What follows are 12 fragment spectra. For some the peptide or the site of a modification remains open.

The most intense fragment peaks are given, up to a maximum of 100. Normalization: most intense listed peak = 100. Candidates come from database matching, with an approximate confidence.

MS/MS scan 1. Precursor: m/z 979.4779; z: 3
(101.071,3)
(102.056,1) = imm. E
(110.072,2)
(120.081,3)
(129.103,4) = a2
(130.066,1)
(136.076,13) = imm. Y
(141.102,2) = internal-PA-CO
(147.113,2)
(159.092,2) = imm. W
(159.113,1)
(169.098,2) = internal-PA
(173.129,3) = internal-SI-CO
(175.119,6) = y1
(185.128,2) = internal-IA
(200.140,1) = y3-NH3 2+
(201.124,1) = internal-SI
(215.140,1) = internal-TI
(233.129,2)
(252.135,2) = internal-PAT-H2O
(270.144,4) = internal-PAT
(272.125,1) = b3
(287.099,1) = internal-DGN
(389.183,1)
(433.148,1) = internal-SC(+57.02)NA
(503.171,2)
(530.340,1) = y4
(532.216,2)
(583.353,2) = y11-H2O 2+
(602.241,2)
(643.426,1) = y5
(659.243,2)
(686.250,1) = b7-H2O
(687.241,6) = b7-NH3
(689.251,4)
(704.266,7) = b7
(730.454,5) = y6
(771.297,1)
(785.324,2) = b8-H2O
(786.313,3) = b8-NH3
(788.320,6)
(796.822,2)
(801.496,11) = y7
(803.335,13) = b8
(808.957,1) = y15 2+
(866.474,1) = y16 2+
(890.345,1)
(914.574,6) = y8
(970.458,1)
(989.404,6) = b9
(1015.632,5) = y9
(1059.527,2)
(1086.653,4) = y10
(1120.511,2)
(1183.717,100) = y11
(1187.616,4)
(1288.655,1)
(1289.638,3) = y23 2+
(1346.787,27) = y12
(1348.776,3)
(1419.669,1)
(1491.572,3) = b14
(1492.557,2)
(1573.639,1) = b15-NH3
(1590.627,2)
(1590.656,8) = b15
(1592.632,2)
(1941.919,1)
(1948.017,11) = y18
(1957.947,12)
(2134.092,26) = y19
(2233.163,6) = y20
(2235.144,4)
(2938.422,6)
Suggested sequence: VGDSC(+57.02)NAVWSEDGNVYPATIASINLKR
Certainty: very strong, 99%
Competing matches: none close
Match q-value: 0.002

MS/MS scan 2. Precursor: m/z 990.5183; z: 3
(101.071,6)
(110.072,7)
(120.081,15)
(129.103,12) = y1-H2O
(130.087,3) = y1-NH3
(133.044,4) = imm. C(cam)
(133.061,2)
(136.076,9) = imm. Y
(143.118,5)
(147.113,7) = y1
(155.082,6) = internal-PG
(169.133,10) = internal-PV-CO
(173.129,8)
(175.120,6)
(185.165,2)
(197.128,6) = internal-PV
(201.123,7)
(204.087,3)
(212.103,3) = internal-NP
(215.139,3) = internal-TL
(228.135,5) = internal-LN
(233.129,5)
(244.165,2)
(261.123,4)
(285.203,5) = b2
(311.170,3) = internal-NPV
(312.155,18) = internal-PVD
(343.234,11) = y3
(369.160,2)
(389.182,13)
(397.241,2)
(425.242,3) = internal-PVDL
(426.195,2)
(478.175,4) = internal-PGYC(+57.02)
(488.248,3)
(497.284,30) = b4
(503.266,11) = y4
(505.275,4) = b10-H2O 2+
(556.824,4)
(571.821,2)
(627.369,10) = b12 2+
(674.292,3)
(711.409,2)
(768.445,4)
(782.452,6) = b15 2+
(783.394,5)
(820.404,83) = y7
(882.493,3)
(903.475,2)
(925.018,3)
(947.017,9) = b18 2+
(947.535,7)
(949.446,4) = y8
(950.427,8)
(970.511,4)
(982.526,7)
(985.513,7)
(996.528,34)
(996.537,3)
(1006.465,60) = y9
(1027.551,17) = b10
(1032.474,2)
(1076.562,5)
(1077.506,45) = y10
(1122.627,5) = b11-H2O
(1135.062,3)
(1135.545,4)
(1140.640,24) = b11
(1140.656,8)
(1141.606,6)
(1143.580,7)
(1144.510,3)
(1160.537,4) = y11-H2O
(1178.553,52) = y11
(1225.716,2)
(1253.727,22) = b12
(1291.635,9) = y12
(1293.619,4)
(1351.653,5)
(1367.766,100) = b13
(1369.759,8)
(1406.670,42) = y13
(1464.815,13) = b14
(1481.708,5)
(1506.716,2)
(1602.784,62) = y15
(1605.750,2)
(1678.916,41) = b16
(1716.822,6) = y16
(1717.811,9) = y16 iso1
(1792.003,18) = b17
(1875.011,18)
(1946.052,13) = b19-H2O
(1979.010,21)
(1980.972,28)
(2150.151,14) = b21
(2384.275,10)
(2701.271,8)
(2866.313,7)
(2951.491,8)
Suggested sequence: RKPDGTTTLGLLNPVDLTAGEPGYC(+57.02)PVK
Certainty: very strong, 99%
Competing matches: none close
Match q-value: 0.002

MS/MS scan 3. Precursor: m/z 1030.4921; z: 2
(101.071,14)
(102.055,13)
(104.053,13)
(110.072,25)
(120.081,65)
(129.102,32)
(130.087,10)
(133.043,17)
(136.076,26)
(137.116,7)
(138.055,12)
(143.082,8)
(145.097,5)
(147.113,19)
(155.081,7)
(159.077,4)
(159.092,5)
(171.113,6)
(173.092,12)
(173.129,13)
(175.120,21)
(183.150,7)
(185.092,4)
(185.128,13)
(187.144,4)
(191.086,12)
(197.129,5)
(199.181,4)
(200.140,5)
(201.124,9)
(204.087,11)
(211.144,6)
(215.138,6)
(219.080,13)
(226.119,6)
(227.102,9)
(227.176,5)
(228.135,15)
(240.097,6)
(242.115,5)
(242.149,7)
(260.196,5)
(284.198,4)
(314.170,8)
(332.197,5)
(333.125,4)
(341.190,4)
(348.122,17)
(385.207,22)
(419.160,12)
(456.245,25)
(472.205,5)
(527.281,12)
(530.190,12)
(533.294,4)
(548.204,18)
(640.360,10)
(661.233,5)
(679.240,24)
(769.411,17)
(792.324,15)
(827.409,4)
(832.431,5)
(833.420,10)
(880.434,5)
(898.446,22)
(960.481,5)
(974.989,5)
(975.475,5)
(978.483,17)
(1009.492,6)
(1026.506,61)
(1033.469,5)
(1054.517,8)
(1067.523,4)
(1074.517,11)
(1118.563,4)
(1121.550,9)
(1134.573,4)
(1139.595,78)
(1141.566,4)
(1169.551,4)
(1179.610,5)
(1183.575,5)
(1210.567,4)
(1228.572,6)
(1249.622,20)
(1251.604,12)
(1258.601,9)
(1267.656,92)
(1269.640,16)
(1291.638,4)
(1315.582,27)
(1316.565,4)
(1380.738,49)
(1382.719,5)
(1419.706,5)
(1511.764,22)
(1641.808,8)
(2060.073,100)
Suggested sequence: no peptide assigned

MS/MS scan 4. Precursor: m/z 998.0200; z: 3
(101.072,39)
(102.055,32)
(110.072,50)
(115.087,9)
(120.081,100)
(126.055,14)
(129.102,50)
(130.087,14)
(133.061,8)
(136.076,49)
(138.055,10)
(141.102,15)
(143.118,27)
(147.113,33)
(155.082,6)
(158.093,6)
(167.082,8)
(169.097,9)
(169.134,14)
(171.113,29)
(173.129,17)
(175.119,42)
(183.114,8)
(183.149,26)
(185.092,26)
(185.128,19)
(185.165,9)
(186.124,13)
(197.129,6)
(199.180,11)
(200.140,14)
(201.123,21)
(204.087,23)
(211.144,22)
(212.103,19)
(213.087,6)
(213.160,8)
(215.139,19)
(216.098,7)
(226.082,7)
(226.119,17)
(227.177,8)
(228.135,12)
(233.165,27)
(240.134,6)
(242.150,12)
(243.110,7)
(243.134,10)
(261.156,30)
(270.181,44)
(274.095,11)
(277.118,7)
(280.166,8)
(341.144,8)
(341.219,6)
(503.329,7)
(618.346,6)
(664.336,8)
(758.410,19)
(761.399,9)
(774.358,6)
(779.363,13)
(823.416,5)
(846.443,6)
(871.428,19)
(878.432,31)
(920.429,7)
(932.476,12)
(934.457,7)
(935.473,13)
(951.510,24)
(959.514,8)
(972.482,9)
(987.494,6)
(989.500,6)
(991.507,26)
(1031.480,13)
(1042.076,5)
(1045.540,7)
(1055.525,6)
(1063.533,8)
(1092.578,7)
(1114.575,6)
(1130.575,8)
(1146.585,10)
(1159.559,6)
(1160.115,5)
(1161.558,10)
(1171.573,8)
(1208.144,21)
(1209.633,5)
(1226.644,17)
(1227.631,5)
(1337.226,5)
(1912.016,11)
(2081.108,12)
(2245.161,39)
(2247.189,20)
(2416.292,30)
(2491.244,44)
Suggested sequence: not identified

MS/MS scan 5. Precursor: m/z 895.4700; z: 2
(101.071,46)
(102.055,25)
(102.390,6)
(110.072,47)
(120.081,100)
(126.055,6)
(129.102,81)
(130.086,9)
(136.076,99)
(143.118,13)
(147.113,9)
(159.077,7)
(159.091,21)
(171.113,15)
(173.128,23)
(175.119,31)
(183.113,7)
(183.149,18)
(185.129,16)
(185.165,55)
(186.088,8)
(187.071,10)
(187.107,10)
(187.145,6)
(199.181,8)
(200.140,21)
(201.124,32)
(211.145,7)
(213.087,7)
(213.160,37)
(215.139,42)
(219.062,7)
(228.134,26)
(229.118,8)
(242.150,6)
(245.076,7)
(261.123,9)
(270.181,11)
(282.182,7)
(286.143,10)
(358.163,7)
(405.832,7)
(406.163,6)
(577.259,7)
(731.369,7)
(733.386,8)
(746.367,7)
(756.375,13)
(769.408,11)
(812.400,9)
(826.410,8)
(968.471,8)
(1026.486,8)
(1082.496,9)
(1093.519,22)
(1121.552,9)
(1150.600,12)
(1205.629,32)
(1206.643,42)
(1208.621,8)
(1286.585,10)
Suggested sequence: unassigned

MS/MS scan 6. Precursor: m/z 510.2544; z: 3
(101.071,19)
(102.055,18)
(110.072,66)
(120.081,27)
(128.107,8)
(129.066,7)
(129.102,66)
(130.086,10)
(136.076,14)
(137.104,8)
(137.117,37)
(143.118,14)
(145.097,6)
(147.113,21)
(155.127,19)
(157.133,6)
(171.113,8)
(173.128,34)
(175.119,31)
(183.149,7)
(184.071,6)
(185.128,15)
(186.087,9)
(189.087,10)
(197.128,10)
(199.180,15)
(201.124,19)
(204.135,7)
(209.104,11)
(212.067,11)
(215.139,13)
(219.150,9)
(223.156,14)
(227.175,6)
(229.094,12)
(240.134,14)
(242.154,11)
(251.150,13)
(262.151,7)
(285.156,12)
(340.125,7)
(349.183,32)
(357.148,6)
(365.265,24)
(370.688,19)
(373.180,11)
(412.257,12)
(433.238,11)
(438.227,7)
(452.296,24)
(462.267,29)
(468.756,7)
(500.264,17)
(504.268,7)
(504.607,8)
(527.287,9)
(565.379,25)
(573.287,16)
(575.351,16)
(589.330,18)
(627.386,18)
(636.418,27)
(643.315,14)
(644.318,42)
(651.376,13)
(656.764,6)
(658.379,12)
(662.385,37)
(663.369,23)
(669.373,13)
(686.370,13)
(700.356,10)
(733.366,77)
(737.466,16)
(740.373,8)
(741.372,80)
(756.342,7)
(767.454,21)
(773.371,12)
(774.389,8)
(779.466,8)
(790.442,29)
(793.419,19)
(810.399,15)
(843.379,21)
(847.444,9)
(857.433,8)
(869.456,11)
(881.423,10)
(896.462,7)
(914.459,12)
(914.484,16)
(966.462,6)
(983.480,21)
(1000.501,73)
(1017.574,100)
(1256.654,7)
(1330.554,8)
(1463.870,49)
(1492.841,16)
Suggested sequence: no reliable match

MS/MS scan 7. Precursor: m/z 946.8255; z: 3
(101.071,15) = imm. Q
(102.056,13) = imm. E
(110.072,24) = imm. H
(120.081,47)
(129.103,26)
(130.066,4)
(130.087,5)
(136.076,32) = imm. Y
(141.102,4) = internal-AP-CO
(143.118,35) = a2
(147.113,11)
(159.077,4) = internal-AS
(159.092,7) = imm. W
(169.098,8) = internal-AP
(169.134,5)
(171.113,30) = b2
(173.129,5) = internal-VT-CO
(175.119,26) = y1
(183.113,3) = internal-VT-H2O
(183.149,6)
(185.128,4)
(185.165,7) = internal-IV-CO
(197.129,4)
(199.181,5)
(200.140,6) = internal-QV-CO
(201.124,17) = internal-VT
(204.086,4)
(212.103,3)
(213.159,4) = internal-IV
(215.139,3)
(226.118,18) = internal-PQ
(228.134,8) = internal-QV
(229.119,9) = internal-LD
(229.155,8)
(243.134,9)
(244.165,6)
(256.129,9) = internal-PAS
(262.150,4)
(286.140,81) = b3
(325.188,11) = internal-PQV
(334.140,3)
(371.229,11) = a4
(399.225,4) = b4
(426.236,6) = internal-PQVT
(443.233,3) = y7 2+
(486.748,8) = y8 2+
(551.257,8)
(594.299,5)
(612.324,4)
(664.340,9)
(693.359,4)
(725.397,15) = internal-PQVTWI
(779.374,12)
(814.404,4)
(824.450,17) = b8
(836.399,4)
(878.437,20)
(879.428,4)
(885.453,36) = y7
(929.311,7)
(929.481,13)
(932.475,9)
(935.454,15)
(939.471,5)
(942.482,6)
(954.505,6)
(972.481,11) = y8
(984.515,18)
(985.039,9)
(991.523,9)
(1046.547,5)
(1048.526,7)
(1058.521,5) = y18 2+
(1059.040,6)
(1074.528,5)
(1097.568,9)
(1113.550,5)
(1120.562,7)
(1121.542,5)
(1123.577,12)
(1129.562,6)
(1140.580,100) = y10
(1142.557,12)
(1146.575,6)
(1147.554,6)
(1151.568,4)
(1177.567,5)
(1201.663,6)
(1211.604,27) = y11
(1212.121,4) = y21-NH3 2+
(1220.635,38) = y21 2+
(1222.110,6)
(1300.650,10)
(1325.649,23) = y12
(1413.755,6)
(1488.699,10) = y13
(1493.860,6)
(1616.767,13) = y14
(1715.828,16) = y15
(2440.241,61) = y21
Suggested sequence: GLDLPQVTWIVQYNAPASPAEYIHR
Certainty: very strong, 99%
Competing matches: none close
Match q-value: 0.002

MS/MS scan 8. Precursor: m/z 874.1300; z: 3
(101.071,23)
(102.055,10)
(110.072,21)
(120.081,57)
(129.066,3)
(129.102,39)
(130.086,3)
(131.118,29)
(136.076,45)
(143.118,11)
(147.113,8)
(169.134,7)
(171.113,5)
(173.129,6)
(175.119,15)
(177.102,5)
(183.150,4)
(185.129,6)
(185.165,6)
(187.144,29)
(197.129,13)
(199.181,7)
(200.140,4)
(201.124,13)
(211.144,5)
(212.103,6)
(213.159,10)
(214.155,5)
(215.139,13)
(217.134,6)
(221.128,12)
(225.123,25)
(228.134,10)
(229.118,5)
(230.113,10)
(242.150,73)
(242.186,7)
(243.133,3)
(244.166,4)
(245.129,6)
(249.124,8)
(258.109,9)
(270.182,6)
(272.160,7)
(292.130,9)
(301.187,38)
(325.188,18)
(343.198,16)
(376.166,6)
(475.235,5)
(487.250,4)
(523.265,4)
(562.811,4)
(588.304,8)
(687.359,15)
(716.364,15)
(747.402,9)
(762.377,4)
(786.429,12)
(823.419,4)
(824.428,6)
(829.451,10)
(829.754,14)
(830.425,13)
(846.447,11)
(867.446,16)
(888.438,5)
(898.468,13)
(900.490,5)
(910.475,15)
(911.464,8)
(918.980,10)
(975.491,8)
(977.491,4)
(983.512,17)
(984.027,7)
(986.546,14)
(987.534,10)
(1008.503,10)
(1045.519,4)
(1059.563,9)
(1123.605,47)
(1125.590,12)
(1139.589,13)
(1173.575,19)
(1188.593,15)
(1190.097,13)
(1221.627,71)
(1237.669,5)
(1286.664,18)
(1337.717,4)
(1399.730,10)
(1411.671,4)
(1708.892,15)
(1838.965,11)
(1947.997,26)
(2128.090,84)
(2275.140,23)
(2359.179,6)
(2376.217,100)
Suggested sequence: not identified

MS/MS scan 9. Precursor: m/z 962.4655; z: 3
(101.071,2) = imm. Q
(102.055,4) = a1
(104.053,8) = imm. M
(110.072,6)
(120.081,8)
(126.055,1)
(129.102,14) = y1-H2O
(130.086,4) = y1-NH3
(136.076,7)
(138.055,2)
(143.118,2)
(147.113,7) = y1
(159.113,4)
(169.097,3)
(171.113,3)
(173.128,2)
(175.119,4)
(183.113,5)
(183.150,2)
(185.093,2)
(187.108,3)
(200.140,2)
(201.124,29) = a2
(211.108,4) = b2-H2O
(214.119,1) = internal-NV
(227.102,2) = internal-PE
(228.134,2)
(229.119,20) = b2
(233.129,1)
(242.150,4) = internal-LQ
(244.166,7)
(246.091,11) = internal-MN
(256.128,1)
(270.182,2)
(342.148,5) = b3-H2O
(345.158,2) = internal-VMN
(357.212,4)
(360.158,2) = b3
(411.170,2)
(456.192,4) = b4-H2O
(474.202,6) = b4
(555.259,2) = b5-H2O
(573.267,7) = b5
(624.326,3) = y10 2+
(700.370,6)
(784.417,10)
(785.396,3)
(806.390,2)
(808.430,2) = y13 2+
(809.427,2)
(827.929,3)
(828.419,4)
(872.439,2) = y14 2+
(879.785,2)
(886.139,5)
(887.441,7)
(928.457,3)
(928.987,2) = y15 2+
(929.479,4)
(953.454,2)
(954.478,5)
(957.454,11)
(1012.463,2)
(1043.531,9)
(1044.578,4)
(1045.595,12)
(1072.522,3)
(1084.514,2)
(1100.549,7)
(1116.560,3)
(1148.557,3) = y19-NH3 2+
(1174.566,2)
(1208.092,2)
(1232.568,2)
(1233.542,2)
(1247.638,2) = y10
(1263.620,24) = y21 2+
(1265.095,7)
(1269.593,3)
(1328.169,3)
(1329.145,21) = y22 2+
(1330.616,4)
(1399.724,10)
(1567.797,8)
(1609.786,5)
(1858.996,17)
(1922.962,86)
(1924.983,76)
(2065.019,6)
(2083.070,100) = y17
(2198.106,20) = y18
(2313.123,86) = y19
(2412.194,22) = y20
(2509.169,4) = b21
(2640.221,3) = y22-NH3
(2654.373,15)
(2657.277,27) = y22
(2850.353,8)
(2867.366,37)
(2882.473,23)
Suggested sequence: EVMNVDDPELQRPDEETIREITEK
Certainty: very strong, 99%
Competing matches: none close
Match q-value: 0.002

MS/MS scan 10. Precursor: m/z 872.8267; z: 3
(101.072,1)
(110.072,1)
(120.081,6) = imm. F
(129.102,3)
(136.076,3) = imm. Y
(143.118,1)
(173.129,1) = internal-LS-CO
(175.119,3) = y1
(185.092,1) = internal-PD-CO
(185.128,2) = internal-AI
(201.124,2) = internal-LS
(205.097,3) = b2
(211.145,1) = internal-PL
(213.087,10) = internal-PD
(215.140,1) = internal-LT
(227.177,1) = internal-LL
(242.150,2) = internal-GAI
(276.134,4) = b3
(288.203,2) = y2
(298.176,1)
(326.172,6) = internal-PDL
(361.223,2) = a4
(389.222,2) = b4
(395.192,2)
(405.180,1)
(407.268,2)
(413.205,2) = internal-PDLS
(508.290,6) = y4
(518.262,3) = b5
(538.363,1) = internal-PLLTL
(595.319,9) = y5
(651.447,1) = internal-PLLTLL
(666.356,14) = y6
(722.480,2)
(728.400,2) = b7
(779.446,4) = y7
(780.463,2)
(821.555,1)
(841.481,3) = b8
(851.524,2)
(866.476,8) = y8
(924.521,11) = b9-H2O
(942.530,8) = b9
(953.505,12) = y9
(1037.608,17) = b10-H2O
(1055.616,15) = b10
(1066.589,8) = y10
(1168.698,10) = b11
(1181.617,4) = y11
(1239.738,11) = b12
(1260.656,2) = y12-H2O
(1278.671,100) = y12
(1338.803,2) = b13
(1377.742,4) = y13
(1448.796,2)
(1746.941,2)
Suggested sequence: FGAIEPLLTLLAVPDLSSLASGYLR
Certainty: very strong, 99%
Competing matches: none close
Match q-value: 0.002

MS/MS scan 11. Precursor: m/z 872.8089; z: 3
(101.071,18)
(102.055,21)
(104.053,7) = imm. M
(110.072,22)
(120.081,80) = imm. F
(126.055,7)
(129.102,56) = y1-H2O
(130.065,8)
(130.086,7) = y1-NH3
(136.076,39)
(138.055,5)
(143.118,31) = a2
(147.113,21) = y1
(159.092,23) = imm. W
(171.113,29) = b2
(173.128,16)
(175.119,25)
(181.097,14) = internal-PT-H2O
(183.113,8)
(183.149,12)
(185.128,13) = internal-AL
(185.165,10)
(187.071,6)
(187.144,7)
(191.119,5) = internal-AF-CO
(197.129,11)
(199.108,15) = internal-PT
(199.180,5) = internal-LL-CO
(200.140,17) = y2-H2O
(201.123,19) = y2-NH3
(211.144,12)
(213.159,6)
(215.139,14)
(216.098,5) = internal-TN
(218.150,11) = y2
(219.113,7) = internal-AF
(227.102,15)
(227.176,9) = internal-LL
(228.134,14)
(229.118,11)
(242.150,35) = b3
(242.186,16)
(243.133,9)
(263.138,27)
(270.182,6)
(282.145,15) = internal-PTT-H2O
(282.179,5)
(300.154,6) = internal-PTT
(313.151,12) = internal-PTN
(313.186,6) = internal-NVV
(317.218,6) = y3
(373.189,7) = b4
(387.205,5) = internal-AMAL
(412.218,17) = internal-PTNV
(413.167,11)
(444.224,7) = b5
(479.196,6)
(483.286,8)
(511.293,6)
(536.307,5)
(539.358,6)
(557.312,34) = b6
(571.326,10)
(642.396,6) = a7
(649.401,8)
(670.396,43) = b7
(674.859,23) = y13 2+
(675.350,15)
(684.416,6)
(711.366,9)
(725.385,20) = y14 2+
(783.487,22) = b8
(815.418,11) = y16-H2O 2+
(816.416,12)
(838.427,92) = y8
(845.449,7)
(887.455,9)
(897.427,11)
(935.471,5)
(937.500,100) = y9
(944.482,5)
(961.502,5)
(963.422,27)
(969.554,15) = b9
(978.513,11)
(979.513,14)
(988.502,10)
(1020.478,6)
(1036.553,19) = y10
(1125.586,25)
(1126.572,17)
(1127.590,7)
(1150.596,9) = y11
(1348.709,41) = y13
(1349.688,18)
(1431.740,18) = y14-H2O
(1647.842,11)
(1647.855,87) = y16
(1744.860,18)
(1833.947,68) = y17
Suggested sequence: AVAMALLLWPTTPTNVVTDSAFVAK
Certainty: very strong, 99%
Competing matches: none close
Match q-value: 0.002

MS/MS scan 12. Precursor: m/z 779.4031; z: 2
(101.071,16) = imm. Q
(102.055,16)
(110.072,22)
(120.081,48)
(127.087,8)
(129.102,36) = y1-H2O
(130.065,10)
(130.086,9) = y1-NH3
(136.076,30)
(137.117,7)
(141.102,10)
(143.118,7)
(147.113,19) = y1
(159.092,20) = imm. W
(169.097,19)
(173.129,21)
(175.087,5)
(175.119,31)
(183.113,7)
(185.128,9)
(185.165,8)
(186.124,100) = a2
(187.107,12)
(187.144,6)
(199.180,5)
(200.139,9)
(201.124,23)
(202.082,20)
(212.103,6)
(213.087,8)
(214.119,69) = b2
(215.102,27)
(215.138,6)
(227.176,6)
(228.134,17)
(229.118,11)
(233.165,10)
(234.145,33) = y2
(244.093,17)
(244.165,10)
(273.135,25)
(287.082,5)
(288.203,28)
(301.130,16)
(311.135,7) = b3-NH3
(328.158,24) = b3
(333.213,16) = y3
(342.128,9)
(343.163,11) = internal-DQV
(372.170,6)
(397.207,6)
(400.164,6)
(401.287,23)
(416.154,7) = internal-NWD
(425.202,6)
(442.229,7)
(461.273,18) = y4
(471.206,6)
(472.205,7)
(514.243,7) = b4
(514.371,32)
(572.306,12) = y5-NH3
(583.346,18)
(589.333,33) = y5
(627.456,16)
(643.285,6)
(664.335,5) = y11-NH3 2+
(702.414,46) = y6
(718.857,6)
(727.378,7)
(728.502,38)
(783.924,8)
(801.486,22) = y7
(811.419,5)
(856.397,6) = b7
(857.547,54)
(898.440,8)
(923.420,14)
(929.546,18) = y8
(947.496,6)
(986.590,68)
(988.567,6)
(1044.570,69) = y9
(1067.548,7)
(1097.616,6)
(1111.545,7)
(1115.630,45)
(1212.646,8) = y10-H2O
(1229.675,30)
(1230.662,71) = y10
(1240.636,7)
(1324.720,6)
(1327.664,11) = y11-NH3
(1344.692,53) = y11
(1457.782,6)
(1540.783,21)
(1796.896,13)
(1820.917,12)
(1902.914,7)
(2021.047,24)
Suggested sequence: NVNWDQVIQQVSK
Certainty: very strong, 99%
Competing matches: none close
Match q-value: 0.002

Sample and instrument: Material from Gallus gallus was analysed. Proteins were digested with trypsin. Instrument used: LTQ Orbitrap Velos.